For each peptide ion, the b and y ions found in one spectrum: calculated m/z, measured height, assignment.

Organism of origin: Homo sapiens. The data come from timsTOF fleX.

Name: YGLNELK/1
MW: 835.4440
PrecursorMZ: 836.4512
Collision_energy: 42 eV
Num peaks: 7
389.24 100 y3
448.22 67 b4
503.28 65 y4
577.26 35 b5
616.37 40 y5
673.39 54 y6
690.35 91 b6

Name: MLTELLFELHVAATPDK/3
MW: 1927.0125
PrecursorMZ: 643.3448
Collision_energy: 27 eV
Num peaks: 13
359.19 85 y3
476.27 38 y9++
540.79 100 y10++
588.31 61 b5
602.31 22 y6
614.32 73 y11++
614.33 97 b10++
727.41 34 y13++
838.44 43 y8
842.45 90 y15++
898.99 80 y16++
977.50 35 b8
1227.64 18 b10

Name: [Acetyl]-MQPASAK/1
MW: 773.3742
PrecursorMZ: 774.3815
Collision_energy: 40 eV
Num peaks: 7
302.12 56 b2
305.18 71 y3
399.17 60 b3
470.21 84 b4
473.27 100 y5
557.24 38 b5
601.33 52 y6

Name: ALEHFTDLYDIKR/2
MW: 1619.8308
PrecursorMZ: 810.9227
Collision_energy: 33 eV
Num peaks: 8
451.23 31 b4
598.30 74 b5
694.39 100 y5
922.50 71 y7
927.46 15 b8
1023.55 83 y8
1170.62 46 y9
1446.73 14 b12

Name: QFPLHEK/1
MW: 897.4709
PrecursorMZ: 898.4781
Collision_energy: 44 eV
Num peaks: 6
413.21 96 y3
526.30 60 y4
623.33 75 b5
623.35 54 y5
752.37 100 b6
770.42 12 y6

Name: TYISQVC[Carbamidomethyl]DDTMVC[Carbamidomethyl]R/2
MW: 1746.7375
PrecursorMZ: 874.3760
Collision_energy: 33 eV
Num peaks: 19
265.12 61 b2
335.15 61 y2
378.20 100 b3
434.22 47 y3
465.23 52 b4
565.26 79 y4
593.29 39 b5
666.31 37 y5
692.36 56 b6
781.33 35 y6
852.39 6 b7
896.36 33 y7
967.42 54 b8
1056.39 52 y8
1155.46 34 y9
1183.49 31 b10
1283.52 7 y10
1314.53 7 b11
1370.55 52 y11

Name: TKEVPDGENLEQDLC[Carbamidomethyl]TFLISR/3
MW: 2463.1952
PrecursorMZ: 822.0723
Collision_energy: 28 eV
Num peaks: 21
230.15 41 b2
359.19 40 b3
375.24 42 y3
458.26 60 b4
488.32 36 y4
606.79 73 b11++
626.82 43 y10++
635.39 38 y5
670.82 79 b12++
691.34 55 y11++
736.44 32 y6
784.88 72 b14++
864.89 35 b15++
869.43 34 y14++
896.47 21 y7
915.41 77 b16++
970.45 100 b9
1045.49 44 b18++
1083.53 29 b10
1124.58 22 y9
1212.57 28 b11

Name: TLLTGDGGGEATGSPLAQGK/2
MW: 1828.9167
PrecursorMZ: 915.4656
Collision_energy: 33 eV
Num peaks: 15
215.14 68 b2
328.22 42 b3
332.19 75 y3
516.31 55 y5
613.37 100 y6
715.36 77 b8
757.42 69 y8
772.38 96 b9
858.47 10 y9
901.43 57 b10
929.51 20 y10
972.46 14 b11
1073.51 71 b12
1217.56 44 b14
1502.71 12 y17

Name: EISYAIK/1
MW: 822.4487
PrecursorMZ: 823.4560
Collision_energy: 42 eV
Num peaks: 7
260.20 24 y2
331.23 29 y3
493.23 44 b4
494.30 52 y4
564.27 100 b5
581.33 32 y5
677.35 58 b6